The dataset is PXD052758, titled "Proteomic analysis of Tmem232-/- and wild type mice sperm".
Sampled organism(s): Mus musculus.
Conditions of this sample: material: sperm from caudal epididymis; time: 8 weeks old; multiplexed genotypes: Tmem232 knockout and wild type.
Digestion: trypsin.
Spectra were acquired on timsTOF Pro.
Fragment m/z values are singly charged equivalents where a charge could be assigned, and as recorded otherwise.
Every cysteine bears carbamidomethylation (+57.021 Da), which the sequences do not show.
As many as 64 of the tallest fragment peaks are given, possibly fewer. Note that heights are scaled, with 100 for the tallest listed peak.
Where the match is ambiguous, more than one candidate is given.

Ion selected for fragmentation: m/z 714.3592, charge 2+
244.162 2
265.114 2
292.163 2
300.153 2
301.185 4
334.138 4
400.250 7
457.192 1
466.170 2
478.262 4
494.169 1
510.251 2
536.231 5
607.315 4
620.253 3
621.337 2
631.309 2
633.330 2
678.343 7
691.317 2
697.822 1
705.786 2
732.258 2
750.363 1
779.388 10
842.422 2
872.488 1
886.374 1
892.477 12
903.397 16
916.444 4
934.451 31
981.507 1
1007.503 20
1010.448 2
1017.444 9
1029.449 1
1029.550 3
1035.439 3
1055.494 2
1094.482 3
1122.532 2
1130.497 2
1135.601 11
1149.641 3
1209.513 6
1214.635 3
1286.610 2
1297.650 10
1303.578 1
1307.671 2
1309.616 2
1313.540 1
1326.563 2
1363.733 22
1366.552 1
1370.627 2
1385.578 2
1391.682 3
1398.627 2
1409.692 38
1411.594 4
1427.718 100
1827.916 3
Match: EYKDLTYDVGPK [secure]
PTMs: none; Formula: C65H98N14O22; Theoretical neutral mass: 1426.6980 Da; Bonds covered: 8 of 11; Measured neutral mass: 1426.704 Da; Peptide ends: one end was not made by the enzyme; Order not fixed by the main ion series: E1-Y2, Y7-D8, P11-K12
Fragment annotation:
1007.50 → y9
892.48 → y8
1135.60 → y10
779.39 → y7
400.25 → y4
678.34 → y6
536.23 → b4
301.19 → y3
631.31 → b5-H2O
265.11 → a2
244.16 → y2
1010.45 → b8-H2O
750.36 → b6